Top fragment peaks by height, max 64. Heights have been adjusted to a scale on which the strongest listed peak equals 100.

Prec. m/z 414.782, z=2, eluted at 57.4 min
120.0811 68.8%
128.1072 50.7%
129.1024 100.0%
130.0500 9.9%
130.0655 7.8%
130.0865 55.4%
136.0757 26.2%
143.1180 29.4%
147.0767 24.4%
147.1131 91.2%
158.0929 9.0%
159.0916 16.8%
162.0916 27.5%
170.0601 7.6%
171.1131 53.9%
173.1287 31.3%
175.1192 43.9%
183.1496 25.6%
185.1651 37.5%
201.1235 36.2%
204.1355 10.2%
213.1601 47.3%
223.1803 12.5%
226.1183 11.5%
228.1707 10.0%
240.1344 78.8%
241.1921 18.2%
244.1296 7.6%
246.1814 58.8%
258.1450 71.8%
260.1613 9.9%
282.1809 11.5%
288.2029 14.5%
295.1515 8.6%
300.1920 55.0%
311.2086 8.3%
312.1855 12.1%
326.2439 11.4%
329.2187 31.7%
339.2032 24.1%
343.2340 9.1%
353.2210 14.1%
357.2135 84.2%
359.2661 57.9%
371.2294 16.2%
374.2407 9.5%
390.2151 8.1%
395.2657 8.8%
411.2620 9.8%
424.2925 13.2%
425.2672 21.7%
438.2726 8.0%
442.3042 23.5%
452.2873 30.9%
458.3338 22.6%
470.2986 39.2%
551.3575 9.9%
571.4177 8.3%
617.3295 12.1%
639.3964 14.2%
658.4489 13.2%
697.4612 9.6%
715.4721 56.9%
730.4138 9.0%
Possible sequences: {"IGSLVLVK": "98%"}
PTMs: none
Theoretical neutral mass: 827.5480 Da
Cleavages seen: 7 of 7
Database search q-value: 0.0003
Protein: P-type Zn(2+) transporter (cadA, Q73MX2)
Protein positions: 143-150
Species: Treponema denticola
Residues whose order the peaks leave open: none
Peak identities:
129.1024 y1-H2O+
130.0865 y1-NH3+
143.1180 a2+
147.1131 y1+
171.1131 b2+
228.1707 y2-H2O+
240.1344 b3-H2O+
246.1814 y2+
258.1450 b3+
282.1809 int SLV-H2O
300.1920 int SLV
326.2439 int LVL
343.2340 a4+
353.2210 b4-H2O+
357.2135 int GSLV
359.2661 y3+
371.2294 b4+
442.3042 a5+
452.2873 b5-H2O+
458.3338 y4+
470.2986 b5+
571.4177 y5+
658.4489 y6+
697.4612 y7-H2O+
715.4721 y7+

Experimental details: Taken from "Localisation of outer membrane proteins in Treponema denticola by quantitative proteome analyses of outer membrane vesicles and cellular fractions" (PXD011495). The sample was obtained from Treponema denticola ATCC 35405. enzyme=trypsin. Data were collected with HCD fragmentation on Q Exactive.